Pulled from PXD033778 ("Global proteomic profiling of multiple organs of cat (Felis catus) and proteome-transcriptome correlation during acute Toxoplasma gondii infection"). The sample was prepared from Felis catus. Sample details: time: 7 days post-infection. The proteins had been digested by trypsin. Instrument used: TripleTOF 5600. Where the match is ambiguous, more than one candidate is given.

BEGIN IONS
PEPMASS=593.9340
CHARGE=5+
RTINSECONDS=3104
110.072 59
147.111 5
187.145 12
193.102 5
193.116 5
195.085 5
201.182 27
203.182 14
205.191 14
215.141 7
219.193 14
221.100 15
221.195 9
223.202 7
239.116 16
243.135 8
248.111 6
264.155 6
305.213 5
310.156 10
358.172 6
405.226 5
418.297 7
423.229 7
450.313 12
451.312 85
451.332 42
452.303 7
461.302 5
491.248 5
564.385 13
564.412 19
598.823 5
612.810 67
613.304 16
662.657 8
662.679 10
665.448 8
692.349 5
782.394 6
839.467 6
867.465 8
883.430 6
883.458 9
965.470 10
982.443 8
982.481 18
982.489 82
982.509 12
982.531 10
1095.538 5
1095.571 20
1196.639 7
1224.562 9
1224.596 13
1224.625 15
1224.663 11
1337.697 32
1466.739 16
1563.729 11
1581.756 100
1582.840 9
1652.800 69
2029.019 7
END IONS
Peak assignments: 110.072 (H immonium), 243.135 (int LE), 305.213 (intact tag), 451.312 (y1), 612.810 (b7²⁺), 665.448 (y3), 692.349 (b15³⁺), 839.467 (a4), 867.465 (b4), 883.458 (b12²⁺), 965.470 (b5-NH3), 982.489 (b5), 1095.571 (b6), 1224.625 (b7), 1337.697 (b8), 1466.739 (b9), 1581.756 (b10), 1652.800 (b11)
ID: (+304.21)-RYNEDLELEDAIHTAILTLK(+304.21)
How sure: confident, 99%
Also possible: -
Modified residues: an iTRAQ 8-plex tag on the N-terminus and an iTRAQ 8-plex tag on K20 | Chemical formula: C118[13C]14H217N33[15N]2O41 | Precursor mass error: -1.5 ppm | Explained intensity: 56% | Protein match: Proteasome subunit alpha type (PSMA2, A0ABI7XCI5) | Position in protein: 177-196 | Species: Felis catus | Observed mass: 2964.634 Da | Stretches of unproven order: R1-E4, H13-A15, T18-L19